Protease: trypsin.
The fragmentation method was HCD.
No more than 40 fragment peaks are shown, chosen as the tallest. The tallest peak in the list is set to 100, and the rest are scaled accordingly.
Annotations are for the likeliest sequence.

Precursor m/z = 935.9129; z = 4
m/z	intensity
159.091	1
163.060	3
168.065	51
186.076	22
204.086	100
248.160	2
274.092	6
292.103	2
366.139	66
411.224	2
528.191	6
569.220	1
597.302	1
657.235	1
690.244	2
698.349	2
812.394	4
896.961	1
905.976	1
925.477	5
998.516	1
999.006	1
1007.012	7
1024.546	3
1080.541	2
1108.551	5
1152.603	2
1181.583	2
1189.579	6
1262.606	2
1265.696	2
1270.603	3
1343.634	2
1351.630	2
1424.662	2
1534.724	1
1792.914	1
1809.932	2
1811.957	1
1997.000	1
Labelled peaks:
y(2)	248.160
y(3)	411.224
y(4)	597.302
y(5)	698.349
y(6)	812.394
y(7)	925.477
y(8)	1024.546
y(9)	1152.603
y(10)	1265.696
HexNAc-2H2O oxonium	168.065
HexNAc-H2O oxonium	186.076
HexNAc oxonium	204.086
HexHexNAc oxonium	366.139
Hex2HexNAc oxonium	528.191
Y1(2+)	1007.012
Y2(2+)	1108.551
Y2+Fuc(2+)	1181.583
Y3(2+)	1189.579
Y4(2+)	1270.603
Y5(2+)	1351.630
Y0	1809.932
imm(W)	159.091
First choice: LNDTTLQVLNTWYTK, glycosylated (about 1931 Da of glycan, composition uncertain) [probable]